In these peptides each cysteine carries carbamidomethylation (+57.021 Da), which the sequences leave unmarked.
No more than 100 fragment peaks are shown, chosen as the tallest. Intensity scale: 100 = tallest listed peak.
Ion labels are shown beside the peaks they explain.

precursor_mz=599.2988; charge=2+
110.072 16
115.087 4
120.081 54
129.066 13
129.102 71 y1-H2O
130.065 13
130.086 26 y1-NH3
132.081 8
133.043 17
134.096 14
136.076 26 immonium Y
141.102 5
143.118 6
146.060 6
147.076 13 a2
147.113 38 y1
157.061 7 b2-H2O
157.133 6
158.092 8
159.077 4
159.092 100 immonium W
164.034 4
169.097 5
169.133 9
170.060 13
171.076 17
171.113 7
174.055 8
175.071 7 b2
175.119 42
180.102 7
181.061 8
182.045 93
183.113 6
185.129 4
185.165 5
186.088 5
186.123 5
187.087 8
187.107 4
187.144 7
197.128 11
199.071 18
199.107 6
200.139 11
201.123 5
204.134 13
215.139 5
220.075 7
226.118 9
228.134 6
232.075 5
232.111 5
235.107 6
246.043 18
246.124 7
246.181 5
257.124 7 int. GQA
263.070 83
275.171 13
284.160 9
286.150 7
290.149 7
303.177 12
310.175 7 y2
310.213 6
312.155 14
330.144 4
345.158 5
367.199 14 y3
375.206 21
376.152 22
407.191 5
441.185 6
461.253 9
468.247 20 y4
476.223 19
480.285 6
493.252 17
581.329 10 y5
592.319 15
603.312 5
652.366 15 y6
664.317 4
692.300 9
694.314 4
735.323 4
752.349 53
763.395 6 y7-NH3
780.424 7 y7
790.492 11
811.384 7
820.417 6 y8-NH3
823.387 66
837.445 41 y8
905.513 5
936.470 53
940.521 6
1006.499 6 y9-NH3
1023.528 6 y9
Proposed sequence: SSWGQALTGYK [0.99]
Modifications: none; Molecular formula: C54H80N14O17; Precursor mass error: +0.4 ppm; Share of listed intensity explained: 29%; Backbone bonds with an ion: 9 of 10; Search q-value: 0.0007; Precursor neutral mass: 1196.583 Da

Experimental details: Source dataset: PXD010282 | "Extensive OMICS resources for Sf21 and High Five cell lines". The study's record names Spodoptera frugiperda and Trichoplusia ni. Sample conditions: strain: Sf21; material: cells; extract: tryptic peptides, high pH reversed-phase prefractionated; method: MaxQuant Andromeda peak list, HCD FTMS. Cleaved with trypsin. The software merged each recognised isotope cluster into one peak at charge 1.